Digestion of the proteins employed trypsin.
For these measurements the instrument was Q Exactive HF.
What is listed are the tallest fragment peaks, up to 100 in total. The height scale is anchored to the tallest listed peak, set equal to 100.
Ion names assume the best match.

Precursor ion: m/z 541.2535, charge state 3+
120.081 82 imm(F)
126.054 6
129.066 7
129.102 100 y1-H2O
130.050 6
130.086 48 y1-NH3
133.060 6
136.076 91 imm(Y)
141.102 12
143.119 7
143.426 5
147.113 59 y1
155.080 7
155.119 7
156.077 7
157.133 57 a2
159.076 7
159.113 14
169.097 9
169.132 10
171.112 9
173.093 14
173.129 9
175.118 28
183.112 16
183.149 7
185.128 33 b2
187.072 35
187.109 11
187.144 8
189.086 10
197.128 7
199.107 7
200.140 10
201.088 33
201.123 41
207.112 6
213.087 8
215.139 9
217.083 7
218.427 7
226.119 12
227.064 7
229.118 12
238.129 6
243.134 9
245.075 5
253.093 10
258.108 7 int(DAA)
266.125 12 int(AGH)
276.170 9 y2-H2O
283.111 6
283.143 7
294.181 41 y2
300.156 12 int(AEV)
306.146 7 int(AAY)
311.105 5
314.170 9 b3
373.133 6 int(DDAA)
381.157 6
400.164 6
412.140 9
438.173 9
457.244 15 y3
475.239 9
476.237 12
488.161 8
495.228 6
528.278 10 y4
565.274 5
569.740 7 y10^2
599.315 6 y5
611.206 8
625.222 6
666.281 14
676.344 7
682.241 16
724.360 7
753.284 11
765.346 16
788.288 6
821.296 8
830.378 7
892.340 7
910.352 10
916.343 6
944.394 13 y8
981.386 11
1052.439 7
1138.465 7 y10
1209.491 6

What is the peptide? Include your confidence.
LAEVAGHDDDAAYFK [confident, 99%]

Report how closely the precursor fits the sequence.
The computed m/z is 541.2546; the error is therefore -2.1 ppm.

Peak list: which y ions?
y1, y2, y3, y4, y5, y8 and y10.

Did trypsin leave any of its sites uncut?
No site was missed.

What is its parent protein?
Glutaminase, putative (AFUA_3G10910, Q4WXW3, Aspergillus fumigatus), residues 591 to 605; it is shared, with other genes numbering 1.